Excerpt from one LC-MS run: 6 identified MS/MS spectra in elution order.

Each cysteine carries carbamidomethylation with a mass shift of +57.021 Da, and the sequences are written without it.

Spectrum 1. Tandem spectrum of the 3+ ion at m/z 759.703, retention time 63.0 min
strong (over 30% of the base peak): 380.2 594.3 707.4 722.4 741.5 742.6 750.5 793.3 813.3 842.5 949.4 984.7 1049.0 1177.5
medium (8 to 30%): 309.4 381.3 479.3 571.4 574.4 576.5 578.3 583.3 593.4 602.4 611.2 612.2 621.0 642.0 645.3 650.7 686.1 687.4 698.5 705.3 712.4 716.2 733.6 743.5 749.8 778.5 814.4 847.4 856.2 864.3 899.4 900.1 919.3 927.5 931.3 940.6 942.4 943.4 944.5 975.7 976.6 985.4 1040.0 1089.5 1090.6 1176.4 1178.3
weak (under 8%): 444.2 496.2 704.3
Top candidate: ADR[Label:13C(6)]DESSPYAAMLAAQDVAQR[Label:13C(6)]
Confidence: confident
Bond coverage: 9 of 20
Order not fixed by the main ion series: A1-P8, Y9-M12, L13-A14
Annotated peaks: 380.2 [y3]; 479.3 [y4]; 594.3 [y5]; 722.4 [y6]; 793.3 [y7]; 864.3 [b8]; 650.7 [b12^2+]; 742.6 [b14^2+]; 778.5 [b15^2+]; 842.5 [b16^2+]; 900.1 [b17^2+]; 949.4 [b18^2+]; 984.7 [b19^2+]; 1049.0 [b20^2+]; 704.3 [y6-H2O]; 705.3 [y6-NH3]; 1040.0 [b20-H2O^2+]; 698.5 [b13-H2O^2+ or y13-H2O^2+]; 707.4 [b13^2+ or y13^2+]; 847.4 [b8-NH3 or y8-NH3]; 381.3 [y3 isotope]

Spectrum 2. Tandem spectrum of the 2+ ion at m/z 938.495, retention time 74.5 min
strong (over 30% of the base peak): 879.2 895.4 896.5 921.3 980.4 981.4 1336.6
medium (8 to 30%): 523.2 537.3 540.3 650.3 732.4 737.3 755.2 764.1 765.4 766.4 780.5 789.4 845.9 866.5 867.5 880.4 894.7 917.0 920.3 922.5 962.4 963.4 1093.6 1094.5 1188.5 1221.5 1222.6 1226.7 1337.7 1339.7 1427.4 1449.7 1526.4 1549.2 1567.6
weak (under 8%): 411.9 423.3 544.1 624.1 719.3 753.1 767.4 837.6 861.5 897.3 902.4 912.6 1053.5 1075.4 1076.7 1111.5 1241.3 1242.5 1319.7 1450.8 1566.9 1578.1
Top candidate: ANLQIDQINTDLNLER[Label:13C(6)]
Confidence: confident
Bond coverage: 12 of 15
Order not fixed by the main ion series: A1-N2, Q7-I8, E15-R16
Annotated peaks: 423.3 [y3]; 537.3 [y4]; 650.3 [y5]; 765.4 [y6]; 866.5 [y7]; 980.4 [y8]; 1221.5 [y10]; 1336.6 [y11]; 1449.7 [y12]; 789.4 [y13^2+]; 845.9 [y14^2+]; 540.3 [b5]; 1111.5 [b10]; 1339.7 [b12]; 1566.9 [b14]; 962.4 [y8-H2O]; 963.4 [y8-NH3]; 1075.4 [y9-H2O]; 1319.7 [y11-NH3]; 780.5 [y13-H2O^2+]; 523.2 [b5-NH3]; 1093.6 [y9 or b10-H2O]; 867.5 [y7 isotope]; 981.4 [y8 isotope]; 1222.6 [y10 isotope]; 1337.7 [y11 isotope]; 1450.8 [y12 isotope]

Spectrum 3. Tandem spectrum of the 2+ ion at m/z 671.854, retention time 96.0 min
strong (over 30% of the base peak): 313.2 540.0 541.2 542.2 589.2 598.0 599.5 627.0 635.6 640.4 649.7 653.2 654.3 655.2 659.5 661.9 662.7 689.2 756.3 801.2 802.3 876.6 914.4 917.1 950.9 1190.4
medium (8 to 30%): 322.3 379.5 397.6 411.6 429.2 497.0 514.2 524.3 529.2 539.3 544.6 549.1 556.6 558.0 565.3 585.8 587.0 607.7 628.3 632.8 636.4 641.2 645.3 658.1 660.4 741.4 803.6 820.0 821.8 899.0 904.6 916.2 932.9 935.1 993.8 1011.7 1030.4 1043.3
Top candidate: GIEELFLDLCK[Label:13C(6)]
Confidence: confident
Bond coverage: 8 of 10
Order not fixed by the main ion series: G1-I2, D8-L9
Annotated peaks: 313.2 [y2]; 541.2 [y4]; 654.3 [y5]; 801.2 [y6]; 914.4 [y7]; 1043.3 [y8]; 587.0 [y9^2+]; 429.2 [b4]; 689.2 [b6]; 802.3 [b7]; 1030.4 [b9]; 1190.4 [b10]; 524.3 [b5-H2O or y4-NH3]; 655.2 [y5 isotope]

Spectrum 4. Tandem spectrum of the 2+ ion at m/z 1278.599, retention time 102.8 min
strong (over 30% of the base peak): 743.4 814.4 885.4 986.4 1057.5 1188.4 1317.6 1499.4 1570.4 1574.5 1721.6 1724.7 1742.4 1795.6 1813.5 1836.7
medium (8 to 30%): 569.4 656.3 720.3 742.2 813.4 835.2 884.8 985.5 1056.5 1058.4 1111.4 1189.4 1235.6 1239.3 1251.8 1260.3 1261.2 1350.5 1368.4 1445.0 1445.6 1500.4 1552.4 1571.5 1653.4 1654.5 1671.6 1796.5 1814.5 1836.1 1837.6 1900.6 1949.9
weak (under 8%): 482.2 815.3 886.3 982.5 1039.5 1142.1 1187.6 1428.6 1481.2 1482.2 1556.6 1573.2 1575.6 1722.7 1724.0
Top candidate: LCYVALDFEQEMATAASSSSLEK[Label:13C(6)]
Confidence: confident
Bond coverage: 16 of 22
Order not fixed by the main ion series: L1-C2, Y3-A5, S20-K23
Annotated peaks: 482.2 [y4]; 569.4 [y5]; 656.3 [y6]; 743.4 [y7]; 814.4 [y8]; 885.4 [y9]; 986.4 [y10]; 1057.5 [y11]; 1188.4 [y12]; 1317.6 [y13]; 1445.6 [y14]; 1574.5 [y15]; 1721.6 [y16]; 1836.7 [y17]; 1949.9 [y18]; 1142.1 [y21^2+]; 720.3 [b6]; 835.2 [b7]; 982.5 [b8]; 1111.4 [b9]; 1239.3 [b10]; 1368.4 [b11]; 1499.4 [b12]; 1570.4 [b13]; 1671.6 [b14]; 1813.5 [b16]; 1900.6 [b17]; 1039.5 [y11-H2O]; 1428.6 [y14-NH3]; 1556.6 [y15-H2O]; 1350.5 [b11-H2O]; 1482.2 [b12-NH3]; 1552.4 [b13-H2O]; 1653.4 [b14-H2O]; 1724.7 [b15-H2O]; 1795.6 [b16-H2O]; 815.3 [y8 isotope]; 886.3 [y9 isotope]; 1058.4 [y11 isotope]; 1189.4 [y12 isotope]; 1500.4 [b12 isotope]; 1571.5 [b13 isotope]; 1575.6 [y15 isotope]; 1654.5 [b14-H2O isotope]; 1722.7 [y16 isotope]; 1796.5 [b16-H2O isotope]; 1814.5 [b16 isotope]; 1837.6 [y17 isotope]

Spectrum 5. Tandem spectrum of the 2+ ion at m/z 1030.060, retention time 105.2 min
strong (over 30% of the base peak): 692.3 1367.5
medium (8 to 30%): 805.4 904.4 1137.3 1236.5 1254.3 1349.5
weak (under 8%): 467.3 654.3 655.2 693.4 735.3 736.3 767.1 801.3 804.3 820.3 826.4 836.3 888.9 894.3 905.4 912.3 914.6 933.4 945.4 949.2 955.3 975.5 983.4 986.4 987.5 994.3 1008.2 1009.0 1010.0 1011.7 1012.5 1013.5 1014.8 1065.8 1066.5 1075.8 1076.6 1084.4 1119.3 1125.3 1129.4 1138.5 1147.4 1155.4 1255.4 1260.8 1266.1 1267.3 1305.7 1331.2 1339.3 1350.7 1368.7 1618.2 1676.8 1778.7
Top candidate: EIADLGEALATAVIPQWQK[Label:13C(6)]
Confidence: confident
Bond coverage: 9 of 18
Order not fixed by the main ion series: E1-A8, P15-Q16, Q18-K19
Annotated peaks: 467.3 [y3]; 692.3 [y5]; 805.4 [y6]; 904.4 [y7]; 975.5 [y8]; 1076.6 [y9]; 1147.4 [y10]; 1260.8 [y11]; 912.3 [b9]; 983.4 [b10]; 1084.4 [b11]; 1155.4 [b12]; 1254.3 [b13]; 1367.5 [b14]; 1778.7 [b17]; 1129.4 [y10-H2O]; 1137.3 [b12-H2O]; 1236.5 [b13-H2O]; 1349.5 [b14-H2O]; 693.4 [y5 isotope]; 905.4 [y7 isotope]; 1255.4 [b13 isotope]; 1350.7 [b14-H2O isotope]; 1368.7 [b14 isotope]

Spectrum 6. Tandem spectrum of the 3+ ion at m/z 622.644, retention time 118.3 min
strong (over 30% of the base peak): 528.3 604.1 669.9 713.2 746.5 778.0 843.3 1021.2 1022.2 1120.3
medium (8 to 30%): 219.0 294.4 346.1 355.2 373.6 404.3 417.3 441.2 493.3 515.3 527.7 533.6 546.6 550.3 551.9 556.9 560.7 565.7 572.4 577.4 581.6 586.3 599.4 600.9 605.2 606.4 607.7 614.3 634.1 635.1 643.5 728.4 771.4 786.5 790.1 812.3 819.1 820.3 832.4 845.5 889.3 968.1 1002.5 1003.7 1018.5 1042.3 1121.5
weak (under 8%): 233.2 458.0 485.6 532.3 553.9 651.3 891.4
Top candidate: FGVEQDVDMVFASFIR[Label:13C(6)]
Confidence: fairly confident
Bond coverage: 7 of 15
Order not fixed by the main ion series: F1-V7, D8-M9, F14-I15
Annotated peaks: 441.2 [y3]; 528.3 [y4]; 599.4 [y5]; 746.5 [y6]; 845.5 [y7]; 546.6 [y9^2+]; 1021.2 [b9]; 1120.3 [b10]; 560.7 [b10^2+]; 634.1 [b11^2+]; 669.9 [b12^2+]; 713.2 [b13^2+]; 843.3 [b15^2+]; 728.4 [y6-H2O]; 551.9 [b10-H2O^2+]; 778.0 [b14-H2O^2+]; 1022.2 [b9 isotope]; 1121.5 [b10 isotope]

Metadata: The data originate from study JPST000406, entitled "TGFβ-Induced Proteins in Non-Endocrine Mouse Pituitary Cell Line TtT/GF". Sample from Mus musculus. The study asks which proteins are induced by TGFβ in the mouse pituitary cell line TtT/GF, which has folliculostellate and pericyte-like properties. SILAC was used: vehicle-treated cells in light medium were mixed with heavy-labelled cells treated with TGFβ or with the TGFβ receptor I inhibitor SB431542, in three experiments, with fractionated samples measured twice. Conditions of this sample: strain: TtT/GF; material: cultured cells; silac mix: vehicle (light) and TGFβ (heavy); fraction: fraction 2. The proteins underwent trypsin digestion. Instrument for these spectra: LTQ Orbitrap. Low-resolution MS/MS; allow 0.5 m/z on fragment masses.